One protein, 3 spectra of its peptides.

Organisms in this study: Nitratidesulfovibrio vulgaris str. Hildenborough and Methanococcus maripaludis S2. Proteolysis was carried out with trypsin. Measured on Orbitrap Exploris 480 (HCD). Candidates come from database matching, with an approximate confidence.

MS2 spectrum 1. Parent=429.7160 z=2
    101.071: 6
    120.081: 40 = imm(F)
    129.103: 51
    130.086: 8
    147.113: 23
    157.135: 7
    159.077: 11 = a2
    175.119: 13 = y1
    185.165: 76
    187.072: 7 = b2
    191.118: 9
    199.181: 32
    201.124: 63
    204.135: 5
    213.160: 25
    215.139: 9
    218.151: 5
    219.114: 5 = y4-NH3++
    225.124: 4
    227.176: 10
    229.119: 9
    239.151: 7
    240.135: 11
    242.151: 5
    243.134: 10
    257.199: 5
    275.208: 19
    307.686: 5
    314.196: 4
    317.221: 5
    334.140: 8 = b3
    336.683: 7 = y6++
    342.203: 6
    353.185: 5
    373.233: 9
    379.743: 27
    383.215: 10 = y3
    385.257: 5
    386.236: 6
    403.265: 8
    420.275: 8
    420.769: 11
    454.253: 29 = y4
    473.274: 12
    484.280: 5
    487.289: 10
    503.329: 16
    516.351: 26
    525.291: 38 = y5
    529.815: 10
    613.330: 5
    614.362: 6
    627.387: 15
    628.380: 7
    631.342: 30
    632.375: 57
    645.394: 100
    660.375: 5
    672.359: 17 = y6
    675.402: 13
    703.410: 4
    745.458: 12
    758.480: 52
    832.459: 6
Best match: DAFAAAHR (98%)

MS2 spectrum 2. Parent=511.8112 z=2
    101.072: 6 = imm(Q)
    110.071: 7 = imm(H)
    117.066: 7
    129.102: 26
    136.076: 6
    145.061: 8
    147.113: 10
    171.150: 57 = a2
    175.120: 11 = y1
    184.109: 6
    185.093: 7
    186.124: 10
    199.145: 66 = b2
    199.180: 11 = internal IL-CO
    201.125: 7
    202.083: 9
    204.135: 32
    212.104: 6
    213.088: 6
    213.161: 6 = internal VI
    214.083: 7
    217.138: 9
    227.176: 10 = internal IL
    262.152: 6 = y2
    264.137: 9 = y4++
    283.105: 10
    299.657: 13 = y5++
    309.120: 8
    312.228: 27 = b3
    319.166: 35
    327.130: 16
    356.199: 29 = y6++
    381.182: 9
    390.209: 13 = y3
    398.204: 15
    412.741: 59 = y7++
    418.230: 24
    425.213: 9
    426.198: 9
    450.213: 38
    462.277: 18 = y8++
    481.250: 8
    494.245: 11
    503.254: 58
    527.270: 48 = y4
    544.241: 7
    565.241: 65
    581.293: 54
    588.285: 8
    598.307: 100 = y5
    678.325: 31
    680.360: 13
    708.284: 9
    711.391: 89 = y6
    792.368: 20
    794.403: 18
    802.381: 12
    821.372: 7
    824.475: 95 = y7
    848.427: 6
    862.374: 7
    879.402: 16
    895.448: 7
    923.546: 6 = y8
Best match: VVILAHQSR (99%)

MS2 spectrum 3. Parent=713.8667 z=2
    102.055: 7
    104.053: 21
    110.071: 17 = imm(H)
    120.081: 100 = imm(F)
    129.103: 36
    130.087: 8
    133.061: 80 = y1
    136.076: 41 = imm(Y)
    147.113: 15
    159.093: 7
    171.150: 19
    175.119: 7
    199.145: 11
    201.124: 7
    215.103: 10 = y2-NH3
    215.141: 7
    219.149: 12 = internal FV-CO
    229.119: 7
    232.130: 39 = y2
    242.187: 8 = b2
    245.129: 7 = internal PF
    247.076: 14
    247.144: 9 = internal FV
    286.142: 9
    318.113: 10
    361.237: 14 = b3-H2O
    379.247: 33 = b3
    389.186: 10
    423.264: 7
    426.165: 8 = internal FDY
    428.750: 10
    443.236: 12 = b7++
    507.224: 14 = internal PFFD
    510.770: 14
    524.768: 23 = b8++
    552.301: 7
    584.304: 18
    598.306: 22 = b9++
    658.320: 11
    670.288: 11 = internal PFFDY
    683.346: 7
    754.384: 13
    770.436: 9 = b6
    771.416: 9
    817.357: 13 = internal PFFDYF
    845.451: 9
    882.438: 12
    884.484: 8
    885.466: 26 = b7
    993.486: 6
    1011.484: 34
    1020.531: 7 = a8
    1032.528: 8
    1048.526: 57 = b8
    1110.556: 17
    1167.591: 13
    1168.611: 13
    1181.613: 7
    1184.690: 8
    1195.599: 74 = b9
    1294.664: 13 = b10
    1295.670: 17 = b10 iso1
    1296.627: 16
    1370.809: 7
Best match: KLHPFFDYFVN (99%)

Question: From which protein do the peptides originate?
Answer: Phosphoglycerate kinase (pgk, P62423, Methanococcus maripaludis).

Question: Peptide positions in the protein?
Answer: VVILAHQSR (55-63), KLHPFFDYFVN (146-156), DAFAAAHR (157-164).

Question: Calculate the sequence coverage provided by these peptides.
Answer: 7% coverage, from 28 of 414 residues.